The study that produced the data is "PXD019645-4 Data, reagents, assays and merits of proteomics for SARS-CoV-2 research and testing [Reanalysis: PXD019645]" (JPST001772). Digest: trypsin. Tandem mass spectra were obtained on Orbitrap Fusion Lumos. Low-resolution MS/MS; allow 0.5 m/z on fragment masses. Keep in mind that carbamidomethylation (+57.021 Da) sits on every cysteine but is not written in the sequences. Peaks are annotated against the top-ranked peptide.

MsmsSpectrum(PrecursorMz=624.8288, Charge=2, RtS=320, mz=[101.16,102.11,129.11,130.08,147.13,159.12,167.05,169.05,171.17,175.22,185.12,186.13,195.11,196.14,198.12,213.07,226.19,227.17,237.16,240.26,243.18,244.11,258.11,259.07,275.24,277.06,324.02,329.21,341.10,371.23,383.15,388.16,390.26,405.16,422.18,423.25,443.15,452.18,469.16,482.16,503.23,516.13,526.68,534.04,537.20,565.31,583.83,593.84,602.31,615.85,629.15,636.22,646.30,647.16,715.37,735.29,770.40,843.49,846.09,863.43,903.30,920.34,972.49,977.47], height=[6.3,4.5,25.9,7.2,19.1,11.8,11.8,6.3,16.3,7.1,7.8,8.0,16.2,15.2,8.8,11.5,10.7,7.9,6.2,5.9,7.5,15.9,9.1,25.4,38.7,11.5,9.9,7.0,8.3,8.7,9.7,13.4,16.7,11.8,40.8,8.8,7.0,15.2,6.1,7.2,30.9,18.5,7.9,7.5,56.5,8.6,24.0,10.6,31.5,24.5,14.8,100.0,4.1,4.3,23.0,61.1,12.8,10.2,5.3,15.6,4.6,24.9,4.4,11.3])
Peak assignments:
147.13,y1
275.24,y2
390.26,y3
503.23,y4
602.31,y5
715.37,y6
843.49,y7
422.18,y7^2
972.49,y8
277.06,b2
534.04,b4
647.16,b5
129.11,y1-H2O
258.11,y2-NH3
259.07,b2-H2O
388.16,b3-H2O
516.13,b4-H2O
629.15,b5-H2O
615.85,p-H2O^2
Leading candidate: EM[+15.9949]EQLVLDKK
Estimated probability: 99%
Modifications: oxidation on M2
Monoisotopic mass: 1247.6431 Da
Precursor error: -0.1 ppm
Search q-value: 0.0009
Measured neutral mass: 1247.643 Da
Stretches of unproven order: E1-M2